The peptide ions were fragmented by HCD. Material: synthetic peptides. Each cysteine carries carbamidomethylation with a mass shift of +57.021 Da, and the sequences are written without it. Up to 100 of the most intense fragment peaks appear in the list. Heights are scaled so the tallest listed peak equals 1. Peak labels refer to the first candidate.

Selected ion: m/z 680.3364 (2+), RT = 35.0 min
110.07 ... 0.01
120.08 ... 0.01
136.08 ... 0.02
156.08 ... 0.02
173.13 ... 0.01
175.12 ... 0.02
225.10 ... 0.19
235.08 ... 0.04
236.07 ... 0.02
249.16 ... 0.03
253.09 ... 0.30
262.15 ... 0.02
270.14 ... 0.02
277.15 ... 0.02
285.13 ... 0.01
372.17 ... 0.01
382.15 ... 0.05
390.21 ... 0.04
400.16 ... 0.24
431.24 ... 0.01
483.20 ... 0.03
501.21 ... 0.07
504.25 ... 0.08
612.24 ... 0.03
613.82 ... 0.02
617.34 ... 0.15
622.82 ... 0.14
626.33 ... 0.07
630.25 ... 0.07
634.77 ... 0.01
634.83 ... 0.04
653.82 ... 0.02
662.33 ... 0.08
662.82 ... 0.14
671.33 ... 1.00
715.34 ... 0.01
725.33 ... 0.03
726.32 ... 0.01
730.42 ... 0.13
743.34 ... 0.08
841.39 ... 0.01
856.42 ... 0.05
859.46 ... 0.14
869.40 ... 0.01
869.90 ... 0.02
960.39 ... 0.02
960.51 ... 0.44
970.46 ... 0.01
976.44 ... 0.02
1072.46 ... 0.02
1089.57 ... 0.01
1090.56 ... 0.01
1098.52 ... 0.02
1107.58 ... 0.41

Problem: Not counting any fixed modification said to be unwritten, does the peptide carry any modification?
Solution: The answer is no.

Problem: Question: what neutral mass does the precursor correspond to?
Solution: M = (m/z − 1.00728) × 2 = 1358.658 Da.

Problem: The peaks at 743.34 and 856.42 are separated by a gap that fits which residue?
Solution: For a gap of 113.08, the match is leucine or isoleucine (L/I), with residue mass 113.08.

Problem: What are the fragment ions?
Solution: Imm-H at 110.07, Imm-F at 120.08, y1 at 175.12, a2 at 225.10, b2-18 at 235.08, b2 at 253.09, y2 at 262.15, int. HF at 285.13, b3-18 at 382.15, y4 at 390.21, b3 at 400.16, b4-18 at 483.20, b4 at 501.21, y5 at 504.25, b5-18 at 612.24, y11-18^2+ at 613.82, y6 at 617.34, y11^2+ at 622.82, b5 at 630.25, prec-18^2+ at 671.33, a6 at 715.34, b6-18 at 725.33, y7 at 730.42, b6 at 743.34, b7 at 856.42, y8 at 859.46, y9 at 960.51, b8 at 970.46, y10-18 at 1089.57, y10-17 at 1090.56, b10 at 1098.52, y10 at 1107.58

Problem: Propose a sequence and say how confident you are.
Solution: DHFTEILNGASR
Assignment confidence: firm, 99%

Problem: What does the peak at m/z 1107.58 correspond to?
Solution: The peak at m/z 1107.58 comes from y10, that is, the last 10 residues (FTEILNGASR), charge 1+.

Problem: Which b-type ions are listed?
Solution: b2, b3, b4, b5, b6, b7, b8 and b10.

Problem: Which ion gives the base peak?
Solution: mz=671.33; ion=prec-18^2+; description=the whole peptide after loss of water

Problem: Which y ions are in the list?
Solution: y1, y2, y4, y5, y6, y7, y8, y9, y10 and y11.